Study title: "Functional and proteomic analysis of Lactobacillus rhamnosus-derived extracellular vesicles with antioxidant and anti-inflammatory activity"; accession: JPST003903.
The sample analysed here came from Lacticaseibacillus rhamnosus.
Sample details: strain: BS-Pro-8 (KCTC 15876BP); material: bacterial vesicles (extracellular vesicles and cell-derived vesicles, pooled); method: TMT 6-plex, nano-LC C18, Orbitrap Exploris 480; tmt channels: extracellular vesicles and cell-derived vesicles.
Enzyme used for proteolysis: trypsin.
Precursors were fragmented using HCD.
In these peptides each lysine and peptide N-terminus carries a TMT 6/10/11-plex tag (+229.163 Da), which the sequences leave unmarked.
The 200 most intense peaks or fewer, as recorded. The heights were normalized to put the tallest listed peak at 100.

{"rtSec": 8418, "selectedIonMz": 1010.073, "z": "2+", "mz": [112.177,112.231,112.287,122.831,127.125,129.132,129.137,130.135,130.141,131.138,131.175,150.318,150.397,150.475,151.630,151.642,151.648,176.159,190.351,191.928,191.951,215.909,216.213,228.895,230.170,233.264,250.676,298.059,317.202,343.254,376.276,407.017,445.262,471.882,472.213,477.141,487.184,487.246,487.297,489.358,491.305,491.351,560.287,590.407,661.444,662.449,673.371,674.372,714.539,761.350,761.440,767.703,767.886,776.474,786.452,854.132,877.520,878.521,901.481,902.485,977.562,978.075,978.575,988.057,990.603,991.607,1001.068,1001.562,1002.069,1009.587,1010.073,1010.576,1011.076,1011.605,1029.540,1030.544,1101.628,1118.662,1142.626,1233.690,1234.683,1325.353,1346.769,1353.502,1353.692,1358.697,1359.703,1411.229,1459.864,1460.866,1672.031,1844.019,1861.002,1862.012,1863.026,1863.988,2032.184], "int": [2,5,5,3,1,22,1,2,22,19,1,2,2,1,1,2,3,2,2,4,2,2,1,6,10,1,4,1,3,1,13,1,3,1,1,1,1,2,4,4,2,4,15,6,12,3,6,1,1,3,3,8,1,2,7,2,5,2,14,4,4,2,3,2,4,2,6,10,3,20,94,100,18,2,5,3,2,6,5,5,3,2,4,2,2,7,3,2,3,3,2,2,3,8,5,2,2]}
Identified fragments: 376.276 y1 +K, 489.358 y2 +I, 590.407 y3 +T, 661.444 y4 +A, 776.474 y5 +D, 877.520 y6 +T, 990.603 y7 +I, 1118.662 y8 +Q, 1233.690 y9 +D, 1346.769 y10 +I, 1459.864 y11 +I, 317.202 b1 +S, 445.262 b2 +Q, 560.287 b3 +D, 673.371 b4 +I, 786.452 b5 +I, 901.481 b6 +D, 1029.540 b7 +Q, 1142.626 b8 +I, 1358.697 b10 +TD, 487.297 y7-NH3²⁺, 1101.628 y8-NH3, 1001.068 precursor-H2O²⁺, 1001.562 precursor-NH3²⁺, 1010.073 precursor²⁺, 230.170 intact tag, 127.125 reporter, 129.132 reporter, 129.137 reporter, 130.135 reporter, 130.141 reporter, 131.138 reporter, 662.449 y4 iso1, 674.372 b4 iso1, 878.521 y6 iso1, 902.485 b6 iso1, 991.607 y7 iso1, 1002.069 precursor-NH3²⁺ iso1, 1010.576 precursor²⁺ iso1, 1011.076 precursor²⁺ iso2, 1030.544 b7 iso1, 1234.683 y9 iso1, 1359.703 b10 iso1, 1460.866 y11 iso1
Plausible peptides: {"SQDIIDQITDATIK": 0.99}
Molecular formula: C82[13C]8H153N19[15N]2O30 | Calculated monoisotopic mass: 2018.1301 Da | Share of listed intensity explained: 76% | Cleavages seen: 13 of 13 | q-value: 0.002 | Protein: Carbamoyl phosphate synthase large chain (carB, A0A5P5ZBW6) | Location: 793-806 | Measured neutral mass: 2018.131 Da | Cleavage: one end was not made by the enzyme